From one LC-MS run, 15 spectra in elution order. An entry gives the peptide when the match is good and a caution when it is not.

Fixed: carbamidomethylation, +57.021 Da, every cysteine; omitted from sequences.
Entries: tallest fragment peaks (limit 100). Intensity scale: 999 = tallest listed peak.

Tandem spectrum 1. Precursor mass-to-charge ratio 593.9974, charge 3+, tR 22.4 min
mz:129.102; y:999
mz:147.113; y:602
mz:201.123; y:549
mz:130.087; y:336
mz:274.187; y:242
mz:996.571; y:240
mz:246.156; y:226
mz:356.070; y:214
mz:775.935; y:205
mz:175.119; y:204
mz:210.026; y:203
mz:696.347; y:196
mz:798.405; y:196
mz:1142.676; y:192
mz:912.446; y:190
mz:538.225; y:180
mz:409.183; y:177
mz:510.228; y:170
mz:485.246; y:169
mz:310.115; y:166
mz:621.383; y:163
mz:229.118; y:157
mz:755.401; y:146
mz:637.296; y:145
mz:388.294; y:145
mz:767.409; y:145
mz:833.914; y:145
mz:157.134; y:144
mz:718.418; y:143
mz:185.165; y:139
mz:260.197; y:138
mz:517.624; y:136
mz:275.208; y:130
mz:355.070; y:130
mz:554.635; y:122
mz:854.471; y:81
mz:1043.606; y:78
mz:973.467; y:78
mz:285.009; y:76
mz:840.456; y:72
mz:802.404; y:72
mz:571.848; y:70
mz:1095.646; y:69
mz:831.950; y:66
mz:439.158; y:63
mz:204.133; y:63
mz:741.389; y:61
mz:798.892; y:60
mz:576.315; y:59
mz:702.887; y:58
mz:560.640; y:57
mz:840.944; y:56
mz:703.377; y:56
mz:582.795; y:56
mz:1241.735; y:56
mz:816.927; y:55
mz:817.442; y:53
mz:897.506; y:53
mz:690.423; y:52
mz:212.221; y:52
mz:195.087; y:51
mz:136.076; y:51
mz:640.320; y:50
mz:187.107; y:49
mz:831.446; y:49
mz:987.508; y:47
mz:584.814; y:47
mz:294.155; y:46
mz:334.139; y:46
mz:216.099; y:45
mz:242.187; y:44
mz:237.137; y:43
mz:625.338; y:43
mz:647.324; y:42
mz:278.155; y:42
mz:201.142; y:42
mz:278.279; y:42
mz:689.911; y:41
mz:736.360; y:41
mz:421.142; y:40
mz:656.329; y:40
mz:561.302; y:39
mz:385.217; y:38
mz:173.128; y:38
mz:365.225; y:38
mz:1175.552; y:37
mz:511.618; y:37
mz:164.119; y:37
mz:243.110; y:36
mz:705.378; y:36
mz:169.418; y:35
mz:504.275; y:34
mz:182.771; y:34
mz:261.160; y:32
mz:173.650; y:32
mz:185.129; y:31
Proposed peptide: VEDGHVVVTRPSDLKK picked at isotope +1
Est. probability: 0.99
Peaks accounted for:
129.102,y(1)-H2O
147.113,y(1)
201.123,a(2)
130.087,y(1)-NH3
775.935,y(14)^2+
696.347,b(13)^2+
1142.676,y(10)
538.225,b(5)
409.183,DGHV internal
510.228,a(5)
310.115,DGH internal
621.383,y(11)^2+
229.118,b(2)
637.296,b(6)
388.294,y(3)
718.418,y(13)^2+
517.624,y(14)^3+
275.208,y(2)
1043.606,y(9)
840.456,y(15)^2+
571.848,y(10)^2+
831.950,y(15)-NH3^2+
439.158,EDGH internal
560.640,y(15)^3+
816.927,b(15)^2+
831.446,y(15)-H2O^2+
294.155,GHV internal
689.911,y(12)^2+
736.360,b(7)

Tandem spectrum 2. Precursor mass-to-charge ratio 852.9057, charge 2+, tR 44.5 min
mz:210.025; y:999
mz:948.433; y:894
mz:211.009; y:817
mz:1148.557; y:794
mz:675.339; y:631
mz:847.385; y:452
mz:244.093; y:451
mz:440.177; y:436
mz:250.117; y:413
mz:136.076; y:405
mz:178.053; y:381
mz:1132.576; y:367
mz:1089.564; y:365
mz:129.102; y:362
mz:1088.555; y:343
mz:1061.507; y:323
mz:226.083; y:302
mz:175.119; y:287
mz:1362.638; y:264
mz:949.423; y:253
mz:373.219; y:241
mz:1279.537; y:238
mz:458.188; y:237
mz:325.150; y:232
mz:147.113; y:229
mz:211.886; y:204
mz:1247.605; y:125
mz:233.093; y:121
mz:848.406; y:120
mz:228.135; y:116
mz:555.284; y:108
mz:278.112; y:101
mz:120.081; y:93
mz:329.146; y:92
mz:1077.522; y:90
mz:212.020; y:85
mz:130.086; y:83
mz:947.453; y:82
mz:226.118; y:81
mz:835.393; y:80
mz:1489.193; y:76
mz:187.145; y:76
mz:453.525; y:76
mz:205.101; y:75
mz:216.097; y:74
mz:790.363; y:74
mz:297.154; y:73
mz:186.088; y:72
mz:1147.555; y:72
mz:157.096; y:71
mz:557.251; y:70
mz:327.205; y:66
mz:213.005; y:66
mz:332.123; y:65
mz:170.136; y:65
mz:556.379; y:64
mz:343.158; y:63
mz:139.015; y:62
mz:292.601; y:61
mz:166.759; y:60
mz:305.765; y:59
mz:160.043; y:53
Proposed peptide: ENVDVSITGN[Deamidated]STNPTR
Est. probability: 0.98
Peaks accounted for:
948.433,y(9)
1148.557,y(11)
675.339,y(6)
847.385,y(8)
244.093,b(2)
440.177,b(4)-H2O
1061.507,y(10)
226.083,b(2)-H2O
175.119,y(1)
1362.638,y(13)
373.219,y(3)
458.188,b(4)
325.150,b(3)-H2O
1247.605,y(12)
329.146,NVD internal
216.097,a(2)
790.363,y(7)
557.251,b(5)
343.158,b(3)

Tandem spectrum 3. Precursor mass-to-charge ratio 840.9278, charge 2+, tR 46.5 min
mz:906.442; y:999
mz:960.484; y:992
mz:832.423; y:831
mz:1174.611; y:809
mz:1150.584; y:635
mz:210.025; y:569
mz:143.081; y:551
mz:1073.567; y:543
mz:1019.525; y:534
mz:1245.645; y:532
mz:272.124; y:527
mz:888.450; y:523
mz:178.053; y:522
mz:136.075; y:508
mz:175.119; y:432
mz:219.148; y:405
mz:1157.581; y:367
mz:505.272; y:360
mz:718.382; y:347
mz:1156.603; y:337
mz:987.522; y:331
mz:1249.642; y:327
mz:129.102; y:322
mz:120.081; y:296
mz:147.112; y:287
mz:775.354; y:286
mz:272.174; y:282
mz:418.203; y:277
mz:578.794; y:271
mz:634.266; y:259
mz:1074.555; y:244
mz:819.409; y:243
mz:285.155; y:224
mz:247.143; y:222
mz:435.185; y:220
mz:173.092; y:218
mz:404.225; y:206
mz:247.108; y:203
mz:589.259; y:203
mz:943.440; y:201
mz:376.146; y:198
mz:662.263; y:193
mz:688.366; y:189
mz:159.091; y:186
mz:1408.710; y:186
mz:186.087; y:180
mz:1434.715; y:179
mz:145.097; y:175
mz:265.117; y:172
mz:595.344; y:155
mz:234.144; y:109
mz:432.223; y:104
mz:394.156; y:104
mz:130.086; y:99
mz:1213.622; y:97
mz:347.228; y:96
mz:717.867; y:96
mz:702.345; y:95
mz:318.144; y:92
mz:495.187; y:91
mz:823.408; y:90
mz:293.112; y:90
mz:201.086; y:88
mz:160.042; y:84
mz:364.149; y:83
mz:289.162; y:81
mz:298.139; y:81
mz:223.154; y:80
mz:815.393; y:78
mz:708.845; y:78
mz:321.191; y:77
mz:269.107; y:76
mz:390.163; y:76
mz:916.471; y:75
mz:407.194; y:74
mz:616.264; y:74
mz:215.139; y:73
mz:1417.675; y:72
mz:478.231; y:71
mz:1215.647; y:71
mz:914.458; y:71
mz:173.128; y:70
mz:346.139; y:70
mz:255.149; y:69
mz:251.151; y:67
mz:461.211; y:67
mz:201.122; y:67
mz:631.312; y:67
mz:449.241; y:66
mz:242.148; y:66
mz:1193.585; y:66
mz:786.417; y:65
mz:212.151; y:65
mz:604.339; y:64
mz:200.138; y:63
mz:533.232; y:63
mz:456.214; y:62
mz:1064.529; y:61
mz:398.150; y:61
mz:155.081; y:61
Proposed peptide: AAEYATLQNNVTSAAR picked at isotope +1
Est. probability: 0.99
Peaks accounted for:
960.484,y(9)
832.423,y(8)
1174.611,y(11)
143.081,b(2)
1073.567,y(10)
1245.645,y(12)
272.124,b(3)
136.075,Imm-Y
175.119,y(1)
505.272,y(5)
718.382,y(7)
1156.603,y(11)-H2O
435.185,b(4)
404.225,y(4)
589.259,b(6)-H2O
1408.710,y(13)
702.345,b(7)-H2O
364.149,AEY internal
815.393,y(8)-NH3
407.194,a(4)
346.139,AEY-H2O internal
449.241,YATL internal
604.339,y(6)

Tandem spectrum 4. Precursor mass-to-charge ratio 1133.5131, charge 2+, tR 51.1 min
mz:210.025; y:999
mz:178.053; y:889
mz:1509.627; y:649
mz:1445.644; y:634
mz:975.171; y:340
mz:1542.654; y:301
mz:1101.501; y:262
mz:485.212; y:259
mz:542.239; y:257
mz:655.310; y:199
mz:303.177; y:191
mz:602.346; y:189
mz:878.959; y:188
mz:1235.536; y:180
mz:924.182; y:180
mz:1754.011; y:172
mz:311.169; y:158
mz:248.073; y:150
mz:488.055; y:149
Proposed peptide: AFEHGITPIM[Oxidation]CCGETLEQR picked at isotope +1
Est. probability: 0.90
Peaks accounted for:
1509.627,y(12)
1445.644,y(12)-CH4SO
485.212,b(4)
542.239,b(5)
655.310,b(6)
303.177,y(2)

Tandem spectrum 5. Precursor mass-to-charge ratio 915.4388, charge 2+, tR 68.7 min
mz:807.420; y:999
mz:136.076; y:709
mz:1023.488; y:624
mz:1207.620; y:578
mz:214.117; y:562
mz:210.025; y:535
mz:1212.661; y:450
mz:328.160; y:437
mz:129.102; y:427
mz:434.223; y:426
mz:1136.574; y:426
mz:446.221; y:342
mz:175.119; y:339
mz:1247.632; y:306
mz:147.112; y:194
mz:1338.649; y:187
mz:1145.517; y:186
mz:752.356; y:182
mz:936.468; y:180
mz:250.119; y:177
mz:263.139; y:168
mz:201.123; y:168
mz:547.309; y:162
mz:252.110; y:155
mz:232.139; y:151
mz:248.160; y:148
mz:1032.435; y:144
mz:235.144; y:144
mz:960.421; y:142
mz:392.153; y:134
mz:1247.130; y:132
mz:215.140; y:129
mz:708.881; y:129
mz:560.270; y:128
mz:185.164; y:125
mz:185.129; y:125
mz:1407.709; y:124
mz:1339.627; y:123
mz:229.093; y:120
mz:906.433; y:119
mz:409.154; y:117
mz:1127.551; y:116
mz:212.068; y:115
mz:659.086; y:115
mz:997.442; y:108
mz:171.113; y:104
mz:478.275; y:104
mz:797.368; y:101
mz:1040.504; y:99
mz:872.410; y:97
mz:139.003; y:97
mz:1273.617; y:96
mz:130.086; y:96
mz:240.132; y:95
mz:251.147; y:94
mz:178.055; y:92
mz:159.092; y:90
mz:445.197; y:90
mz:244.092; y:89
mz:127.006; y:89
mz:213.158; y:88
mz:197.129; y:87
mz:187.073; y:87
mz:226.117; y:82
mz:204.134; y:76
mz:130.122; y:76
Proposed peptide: VNNYMALSEPYLGETK picked at isotope +1
Est. probability: 0.95
Peaks accounted for:
807.420,y(7)
136.076,Imm-Y
1023.488,y(9)
1207.620,y(11)
214.117,b(2)
328.160,b(3)
129.102,y(1)-H2O
434.223,y(4)
1136.574,y(10)
147.112,y(1)
1338.649,y(12)
936.468,y(8)
201.123,LS internal
547.309,y(5)
248.160,y(2)
392.153,NNY internal
560.270,PYLGE internal
185.129,AL internal
229.093,NN internal
906.433,parent-NH3^2+
409.154,NYM internal
171.113,LG internal
130.086,y(1)-NH3
187.073,GE internal

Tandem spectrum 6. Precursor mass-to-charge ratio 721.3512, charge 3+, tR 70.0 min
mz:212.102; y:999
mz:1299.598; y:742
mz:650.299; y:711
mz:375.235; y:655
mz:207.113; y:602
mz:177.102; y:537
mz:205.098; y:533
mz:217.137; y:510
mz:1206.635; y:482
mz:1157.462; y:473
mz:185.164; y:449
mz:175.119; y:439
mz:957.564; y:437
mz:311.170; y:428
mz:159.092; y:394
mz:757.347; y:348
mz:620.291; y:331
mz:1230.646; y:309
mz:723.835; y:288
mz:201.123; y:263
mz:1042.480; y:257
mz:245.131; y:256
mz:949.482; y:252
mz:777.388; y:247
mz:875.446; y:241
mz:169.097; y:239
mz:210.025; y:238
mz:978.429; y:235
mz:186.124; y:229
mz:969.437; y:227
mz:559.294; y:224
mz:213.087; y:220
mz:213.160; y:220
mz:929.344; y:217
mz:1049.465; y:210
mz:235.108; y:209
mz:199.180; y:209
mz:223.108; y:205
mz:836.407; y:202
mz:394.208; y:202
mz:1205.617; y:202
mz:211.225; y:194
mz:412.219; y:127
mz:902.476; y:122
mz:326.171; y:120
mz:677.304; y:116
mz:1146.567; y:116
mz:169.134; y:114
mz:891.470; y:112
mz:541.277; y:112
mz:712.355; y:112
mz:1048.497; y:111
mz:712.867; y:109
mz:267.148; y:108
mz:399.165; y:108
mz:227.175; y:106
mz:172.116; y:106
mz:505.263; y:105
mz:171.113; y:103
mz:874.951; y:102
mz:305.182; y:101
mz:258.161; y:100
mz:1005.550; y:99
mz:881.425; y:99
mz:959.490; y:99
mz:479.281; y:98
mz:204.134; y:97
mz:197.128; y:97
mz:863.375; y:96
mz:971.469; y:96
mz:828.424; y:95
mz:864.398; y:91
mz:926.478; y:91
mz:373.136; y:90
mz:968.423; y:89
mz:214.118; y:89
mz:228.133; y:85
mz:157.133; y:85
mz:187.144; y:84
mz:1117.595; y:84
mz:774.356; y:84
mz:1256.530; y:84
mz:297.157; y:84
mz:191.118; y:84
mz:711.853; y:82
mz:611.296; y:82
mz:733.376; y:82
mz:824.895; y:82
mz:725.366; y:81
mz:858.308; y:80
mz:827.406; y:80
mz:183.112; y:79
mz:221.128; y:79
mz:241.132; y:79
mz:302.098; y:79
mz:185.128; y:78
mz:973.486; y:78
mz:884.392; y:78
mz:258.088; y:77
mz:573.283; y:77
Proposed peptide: GFVPNVTFPCATIHDAETGK picked at isotope +1
Est. probability: 0.95
Peaks accounted for:
1299.598,y(12)
650.299,y(12)^2+
177.102,a(2)
205.098,b(2)
311.170,VPN internal
757.347,y(7)
620.291,y(6)
723.835,y(13)^2+
186.124,y(2)-H2O
412.219,PNVT internal
505.263,y(5)
305.182,y(3)
959.490,b(9)
204.134,y(2)
971.469,y(9)
864.398,b(16)^2+
774.356,y(14)^2+

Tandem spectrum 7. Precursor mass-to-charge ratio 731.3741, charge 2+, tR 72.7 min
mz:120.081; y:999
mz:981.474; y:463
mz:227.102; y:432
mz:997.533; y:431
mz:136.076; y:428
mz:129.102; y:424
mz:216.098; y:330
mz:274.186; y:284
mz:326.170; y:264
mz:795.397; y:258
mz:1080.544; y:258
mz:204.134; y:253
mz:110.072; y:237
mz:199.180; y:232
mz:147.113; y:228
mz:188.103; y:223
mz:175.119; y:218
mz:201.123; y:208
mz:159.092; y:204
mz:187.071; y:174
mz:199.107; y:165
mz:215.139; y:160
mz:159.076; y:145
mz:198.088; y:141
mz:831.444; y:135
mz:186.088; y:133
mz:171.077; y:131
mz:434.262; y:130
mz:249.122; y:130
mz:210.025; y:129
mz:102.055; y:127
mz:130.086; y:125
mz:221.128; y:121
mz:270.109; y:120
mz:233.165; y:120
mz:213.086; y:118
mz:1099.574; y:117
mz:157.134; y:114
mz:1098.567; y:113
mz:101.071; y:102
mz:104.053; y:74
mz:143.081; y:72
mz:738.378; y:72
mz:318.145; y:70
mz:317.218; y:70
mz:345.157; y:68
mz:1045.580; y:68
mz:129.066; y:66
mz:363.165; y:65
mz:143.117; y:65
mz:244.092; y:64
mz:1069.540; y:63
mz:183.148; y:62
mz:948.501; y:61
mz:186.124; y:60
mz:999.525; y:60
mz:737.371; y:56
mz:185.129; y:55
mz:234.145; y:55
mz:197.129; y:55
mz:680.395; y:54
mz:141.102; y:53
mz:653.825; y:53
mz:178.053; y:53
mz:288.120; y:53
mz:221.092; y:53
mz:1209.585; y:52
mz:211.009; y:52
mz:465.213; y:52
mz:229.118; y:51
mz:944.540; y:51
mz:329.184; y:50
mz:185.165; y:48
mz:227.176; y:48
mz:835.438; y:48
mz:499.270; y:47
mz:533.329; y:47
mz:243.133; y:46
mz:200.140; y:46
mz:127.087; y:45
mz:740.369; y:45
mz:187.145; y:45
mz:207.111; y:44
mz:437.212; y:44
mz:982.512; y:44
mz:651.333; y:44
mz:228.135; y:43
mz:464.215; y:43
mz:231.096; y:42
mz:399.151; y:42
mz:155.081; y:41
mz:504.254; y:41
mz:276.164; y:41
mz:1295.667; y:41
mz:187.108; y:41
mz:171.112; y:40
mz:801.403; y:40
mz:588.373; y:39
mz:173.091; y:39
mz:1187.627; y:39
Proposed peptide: NTFTPGYFVSLSK picked at isotope +1
Est. probability: 0.99
Peaks accounted for:
120.081,Imm-F
997.533,y(9)
136.076,Imm-Y
129.102,y(1)-H2O
216.098,b(2)
147.113,y(1)
188.103,a(2)
198.088,b(2)-H2O
434.262,y(4)
130.086,y(1)-NH3
318.145,PGY internal
345.157,b(3)-H2O
363.165,b(3)
234.145,y(2)
680.395,y(6)
1209.585,b(11)-H2O
465.213,PGYF internal
499.270,y(9)^2+
533.329,y(5)
464.215,b(4)

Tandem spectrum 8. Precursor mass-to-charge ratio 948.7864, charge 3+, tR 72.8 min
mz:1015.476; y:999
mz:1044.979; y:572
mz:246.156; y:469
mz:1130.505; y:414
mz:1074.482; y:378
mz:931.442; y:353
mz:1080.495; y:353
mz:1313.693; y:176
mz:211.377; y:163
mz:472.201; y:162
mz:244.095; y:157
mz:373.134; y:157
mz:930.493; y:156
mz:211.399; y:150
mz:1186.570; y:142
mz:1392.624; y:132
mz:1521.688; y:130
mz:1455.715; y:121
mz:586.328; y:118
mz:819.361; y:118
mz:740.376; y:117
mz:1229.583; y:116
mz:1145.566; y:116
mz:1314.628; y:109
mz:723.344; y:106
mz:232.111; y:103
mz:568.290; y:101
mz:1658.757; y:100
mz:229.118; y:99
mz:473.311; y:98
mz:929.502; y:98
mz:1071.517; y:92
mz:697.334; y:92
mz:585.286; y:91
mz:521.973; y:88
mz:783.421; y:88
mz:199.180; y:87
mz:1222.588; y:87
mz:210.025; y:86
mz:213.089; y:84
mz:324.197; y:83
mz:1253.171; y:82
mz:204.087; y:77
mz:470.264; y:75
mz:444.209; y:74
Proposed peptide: AGDEVLVAPGIYHEYVDPVNGGTEDAR picked at isotope +1
Est. probability: 0.99
Peaks accounted for:
1015.476,y(10)
1044.979,y(19)^2+
246.156,y(2)
1130.505,y(11)
1080.495,y(20)^2+
472.201,b(5)
244.095,b(3)
373.134,b(4)
1186.570,y(22)^2+
1392.624,y(13)
1521.688,y(14)
819.361,y(8)
1229.583,y(12)
568.290,PGIYH internal
1658.757,y(15)
229.118,EV internal
1071.517,y(20)-H2O^2+
585.286,b(6)
444.209,a(5)

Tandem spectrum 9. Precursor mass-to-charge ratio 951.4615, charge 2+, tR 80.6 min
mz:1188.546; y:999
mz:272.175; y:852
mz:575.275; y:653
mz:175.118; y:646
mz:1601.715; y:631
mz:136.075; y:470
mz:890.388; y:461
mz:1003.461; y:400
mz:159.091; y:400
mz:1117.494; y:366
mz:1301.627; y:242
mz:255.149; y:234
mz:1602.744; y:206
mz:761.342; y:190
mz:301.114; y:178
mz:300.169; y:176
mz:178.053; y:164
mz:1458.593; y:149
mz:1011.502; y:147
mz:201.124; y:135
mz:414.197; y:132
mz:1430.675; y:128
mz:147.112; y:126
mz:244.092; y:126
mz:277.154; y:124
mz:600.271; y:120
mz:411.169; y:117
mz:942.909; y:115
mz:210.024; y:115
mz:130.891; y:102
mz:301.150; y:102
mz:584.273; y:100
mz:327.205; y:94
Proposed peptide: WIGDQIANLEADGEVDR picked at isotope +1
Est. probability: 0.99
Peaks accounted for:
1188.546,y(11)
272.175,a(2)
575.275,y(5)
175.118,y(1)
1601.715,y(15)
890.388,y(8)
1003.461,y(9)
159.091,Imm-W
1117.494,y(10)
1301.627,y(12)
761.342,y(7)
301.114,GDQ internal
300.169,b(2)
414.197,IGDQ internal
244.092,DQ internal
600.271,b(5)

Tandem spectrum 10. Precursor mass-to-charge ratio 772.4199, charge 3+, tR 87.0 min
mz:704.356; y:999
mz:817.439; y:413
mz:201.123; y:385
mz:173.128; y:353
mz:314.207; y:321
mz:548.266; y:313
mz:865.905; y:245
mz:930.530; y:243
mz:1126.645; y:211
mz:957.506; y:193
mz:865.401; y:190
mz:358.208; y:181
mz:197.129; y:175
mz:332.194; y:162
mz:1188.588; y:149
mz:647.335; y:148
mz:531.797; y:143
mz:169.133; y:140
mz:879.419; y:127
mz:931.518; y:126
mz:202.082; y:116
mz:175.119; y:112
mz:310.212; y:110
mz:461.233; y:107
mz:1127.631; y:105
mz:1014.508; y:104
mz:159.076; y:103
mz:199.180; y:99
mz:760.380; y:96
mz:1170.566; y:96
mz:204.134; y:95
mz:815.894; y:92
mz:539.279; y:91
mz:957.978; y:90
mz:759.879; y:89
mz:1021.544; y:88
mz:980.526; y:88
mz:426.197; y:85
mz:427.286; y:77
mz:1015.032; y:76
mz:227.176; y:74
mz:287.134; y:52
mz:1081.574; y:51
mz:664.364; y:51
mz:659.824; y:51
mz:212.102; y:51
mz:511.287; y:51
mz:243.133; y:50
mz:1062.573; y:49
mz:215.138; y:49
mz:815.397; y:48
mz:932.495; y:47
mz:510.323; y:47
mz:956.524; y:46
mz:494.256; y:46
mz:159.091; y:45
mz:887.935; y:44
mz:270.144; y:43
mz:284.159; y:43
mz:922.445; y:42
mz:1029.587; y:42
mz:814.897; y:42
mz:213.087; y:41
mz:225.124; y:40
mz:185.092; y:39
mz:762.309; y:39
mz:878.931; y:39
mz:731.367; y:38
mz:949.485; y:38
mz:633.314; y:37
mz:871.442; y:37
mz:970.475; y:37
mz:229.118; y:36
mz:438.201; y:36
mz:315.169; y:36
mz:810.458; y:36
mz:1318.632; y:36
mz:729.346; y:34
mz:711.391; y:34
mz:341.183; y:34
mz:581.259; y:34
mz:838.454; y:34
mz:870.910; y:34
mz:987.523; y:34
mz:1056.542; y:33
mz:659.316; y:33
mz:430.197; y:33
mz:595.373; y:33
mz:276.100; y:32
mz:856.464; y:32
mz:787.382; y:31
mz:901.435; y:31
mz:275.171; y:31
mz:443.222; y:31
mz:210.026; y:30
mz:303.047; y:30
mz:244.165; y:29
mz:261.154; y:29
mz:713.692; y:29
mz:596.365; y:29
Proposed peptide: SILLTAQEMNSPVILGVSEGAGK picked at isotope +1
Est. probability: 0.99
Peaks accounted for:
704.356,y(8)
817.439,y(9)
201.123,b(2)
173.128,a(2)
314.207,b(3)
548.266,y(6)
930.530,y(10)
1126.645,y(12)
197.129,PV internal
332.194,y(4)
1188.588,b(11)
647.335,y(7)
169.133,PV-CO internal
202.082,NS internal
310.212,PVI internal
461.233,y(5)
199.180,IL-CO internal
204.134,y(2)
427.286,b(4)
227.176,IL internal
664.364,y(14)^2+
215.138,LT internal
510.323,b(5)-H2O
284.159,SPV internal
1029.587,y(11)
185.092,SP internal
315.169,y(4)-NH3
987.523,b(9)
275.171,y(3)
443.222,y(5)-H2O

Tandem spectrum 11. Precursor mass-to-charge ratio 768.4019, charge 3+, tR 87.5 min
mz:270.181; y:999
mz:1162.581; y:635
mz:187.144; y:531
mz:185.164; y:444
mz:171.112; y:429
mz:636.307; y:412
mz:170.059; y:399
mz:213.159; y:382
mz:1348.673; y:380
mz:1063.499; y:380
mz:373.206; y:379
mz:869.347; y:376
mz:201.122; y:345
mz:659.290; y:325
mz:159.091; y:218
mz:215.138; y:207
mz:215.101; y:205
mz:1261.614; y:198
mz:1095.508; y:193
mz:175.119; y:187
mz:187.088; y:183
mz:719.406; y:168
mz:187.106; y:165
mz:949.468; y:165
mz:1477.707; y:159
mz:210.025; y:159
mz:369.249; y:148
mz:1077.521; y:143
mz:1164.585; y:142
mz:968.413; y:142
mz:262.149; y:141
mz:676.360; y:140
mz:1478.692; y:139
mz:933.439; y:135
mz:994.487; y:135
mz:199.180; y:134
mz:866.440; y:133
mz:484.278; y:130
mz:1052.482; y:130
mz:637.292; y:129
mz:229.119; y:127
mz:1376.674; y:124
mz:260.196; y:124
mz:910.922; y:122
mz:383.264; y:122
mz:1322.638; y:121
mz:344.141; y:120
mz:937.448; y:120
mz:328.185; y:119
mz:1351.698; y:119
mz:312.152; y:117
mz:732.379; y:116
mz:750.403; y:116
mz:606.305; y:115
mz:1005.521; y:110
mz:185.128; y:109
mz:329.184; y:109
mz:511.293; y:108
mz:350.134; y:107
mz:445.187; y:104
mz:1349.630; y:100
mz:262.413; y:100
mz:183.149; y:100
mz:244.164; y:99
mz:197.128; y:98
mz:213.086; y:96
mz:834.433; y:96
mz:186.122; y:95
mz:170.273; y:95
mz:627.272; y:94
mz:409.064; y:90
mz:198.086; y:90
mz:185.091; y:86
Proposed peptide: IGVLVDVETDVVNDDLKEMAK picked at isotope +1
Est. probability: 0.99
Peaks accounted for:
270.181,b(3)
1162.581,y(10)
171.112,b(2)
1063.499,y(9)
201.122,y(2)-NH3
719.406,y(6)
949.468,y(8)
1477.707,y(13)
369.249,GVLV internal
1376.674,y(12)
910.922,y(16)^2+
383.264,b(4)
344.141,DVE internal
328.185,LVD internal
834.433,y(7)

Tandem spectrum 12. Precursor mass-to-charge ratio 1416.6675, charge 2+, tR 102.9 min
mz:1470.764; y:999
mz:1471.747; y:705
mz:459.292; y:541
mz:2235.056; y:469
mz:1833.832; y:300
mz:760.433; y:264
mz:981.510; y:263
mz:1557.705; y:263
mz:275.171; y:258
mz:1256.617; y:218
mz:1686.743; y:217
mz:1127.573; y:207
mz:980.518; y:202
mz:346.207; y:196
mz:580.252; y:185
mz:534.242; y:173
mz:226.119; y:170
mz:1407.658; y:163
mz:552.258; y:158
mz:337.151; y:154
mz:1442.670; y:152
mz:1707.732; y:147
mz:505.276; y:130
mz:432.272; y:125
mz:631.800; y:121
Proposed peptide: GQGPAWSNSLFEDN[Deamidated]AEFGYGMLLAQK picked at isotope +1
Est. probability: 0.85
Peaks accounted for:
459.292,y(4)
2235.056,y(20)
1833.832,y(16)
760.433,y(7)
1557.705,y(14)
275.171,y(2)
1256.617,y(11)
1686.743,y(15)
1127.573,y(10)
980.518,y(9)
346.207,y(3)
580.252,b(6)-NH3
226.119,GPA internal
1407.658,parent-NH3^2+
1442.670,y(13)

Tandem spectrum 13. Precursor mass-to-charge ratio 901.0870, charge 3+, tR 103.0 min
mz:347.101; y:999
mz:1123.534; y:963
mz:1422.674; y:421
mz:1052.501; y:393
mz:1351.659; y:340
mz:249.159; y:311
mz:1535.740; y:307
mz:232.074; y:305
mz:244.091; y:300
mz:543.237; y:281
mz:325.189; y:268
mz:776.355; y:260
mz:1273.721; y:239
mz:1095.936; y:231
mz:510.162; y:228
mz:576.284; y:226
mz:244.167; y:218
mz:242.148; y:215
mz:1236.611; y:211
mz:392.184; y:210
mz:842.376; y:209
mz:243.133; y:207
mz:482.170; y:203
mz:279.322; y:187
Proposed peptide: ACDYLLGENELADIAYLAEHYEK picked at isotope +1
Est. probability: 0.70
Next best: ACDYLLGEN[Deamidated]ELADIAYLAEHYEK (prob. 0.20)
A deamidated peptide is hard to tell from a heavier isotope of the unmodified one.
Peaks accounted for, taking the likeliest candidate:
347.101,b(3)
1123.534,y(9)
1422.674,y(12)
1052.501,y(8)
1351.659,y(11)
232.074,b(2)
244.091,EN internal
776.355,y(6)
510.162,b(4)
576.284,y(4)
1236.611,y(10)
243.133,EL internal
482.170,a(4)

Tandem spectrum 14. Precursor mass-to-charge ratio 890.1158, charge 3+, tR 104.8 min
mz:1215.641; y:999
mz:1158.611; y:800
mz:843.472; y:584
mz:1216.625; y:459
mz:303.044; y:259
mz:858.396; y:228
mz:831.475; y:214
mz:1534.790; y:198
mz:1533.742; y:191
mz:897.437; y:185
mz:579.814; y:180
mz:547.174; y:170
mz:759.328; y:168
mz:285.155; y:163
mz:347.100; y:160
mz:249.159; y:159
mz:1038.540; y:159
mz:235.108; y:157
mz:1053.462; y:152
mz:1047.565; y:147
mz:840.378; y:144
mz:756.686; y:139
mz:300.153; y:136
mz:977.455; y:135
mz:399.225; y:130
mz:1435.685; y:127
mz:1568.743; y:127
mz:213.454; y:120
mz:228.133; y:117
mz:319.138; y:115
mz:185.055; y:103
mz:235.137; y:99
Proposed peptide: AECDALVVYLGNFGPETEETLLVK picked at isotope +1
Est. probability: 0.90
Peaks accounted for:
1215.641,y(11)
1158.611,y(10)
858.396,b(8)
831.475,y(7)
1533.742,y(14)
579.814,y(10)^2+
547.174,b(5)
759.328,b(7)
285.155,LGN internal
347.100,CDA internal
840.378,b(8)-H2O
300.153,DAL internal
319.138,GNF internal

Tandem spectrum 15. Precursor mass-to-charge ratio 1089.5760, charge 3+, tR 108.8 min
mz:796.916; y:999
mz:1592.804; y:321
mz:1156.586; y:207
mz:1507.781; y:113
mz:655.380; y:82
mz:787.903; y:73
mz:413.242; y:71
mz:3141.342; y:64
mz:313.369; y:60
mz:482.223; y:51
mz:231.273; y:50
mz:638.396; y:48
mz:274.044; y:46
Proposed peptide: LLDAILEYM[Oxidation]PAPTDIPPIEGTDLDGNPIVR picked at isotope +2
Est. probability: 0.55
Peaks accounted for:
796.916,y(15)^2+
1592.804,y(15)
1156.586,y(11)
655.380,y(6)
787.903,y(15)-H2O^2+
413.242,b(4)
482.223,PAPTD internal

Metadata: Proteins were digested with trypsin. Mass spectrometer used: Q Exactive HF.